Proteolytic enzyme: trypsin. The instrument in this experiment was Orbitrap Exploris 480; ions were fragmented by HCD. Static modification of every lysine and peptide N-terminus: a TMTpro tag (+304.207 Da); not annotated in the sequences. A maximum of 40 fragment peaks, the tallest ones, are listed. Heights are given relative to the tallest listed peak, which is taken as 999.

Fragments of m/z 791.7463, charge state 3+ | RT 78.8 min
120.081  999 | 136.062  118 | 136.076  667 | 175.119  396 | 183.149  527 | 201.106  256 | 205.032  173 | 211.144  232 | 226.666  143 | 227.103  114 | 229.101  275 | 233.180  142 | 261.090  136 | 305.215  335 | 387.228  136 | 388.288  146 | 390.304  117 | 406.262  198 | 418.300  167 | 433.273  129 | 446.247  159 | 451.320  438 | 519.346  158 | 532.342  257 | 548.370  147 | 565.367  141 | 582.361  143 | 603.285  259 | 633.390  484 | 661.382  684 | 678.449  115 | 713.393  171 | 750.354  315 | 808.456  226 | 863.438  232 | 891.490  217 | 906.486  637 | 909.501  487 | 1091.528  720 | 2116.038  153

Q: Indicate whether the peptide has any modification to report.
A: The answer is no.

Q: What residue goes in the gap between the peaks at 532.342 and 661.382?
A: Measured gap 129.040 versus residue mass 129.043: a match to glutamate (E).

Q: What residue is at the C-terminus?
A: Arginine, i.e. R.

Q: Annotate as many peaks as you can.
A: 175.12 [y1], 603.29 [y6], 750.35 [y7], 863.44 [y8], 1091.53 [y10], 532.34 [b3], 661.38 [b4], 808.46 [b5], 909.50 [b6], 891.49 [b6-18], 633.39 [a4], 183.15 [int(PL-28)], 201.11 [int(PM-28)], 211.14 [int(PL)], 229.10 [int(PM)], 120.08 [imm F], 136.08 [imm Y], 305.22 [whole tag]

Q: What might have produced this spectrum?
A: GLGEFTPLYPMLFGGGQER (prob. 98%)

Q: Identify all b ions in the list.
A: b3, b4, b5 and b6.

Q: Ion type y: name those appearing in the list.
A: y1, y6, y7, y8 and y10.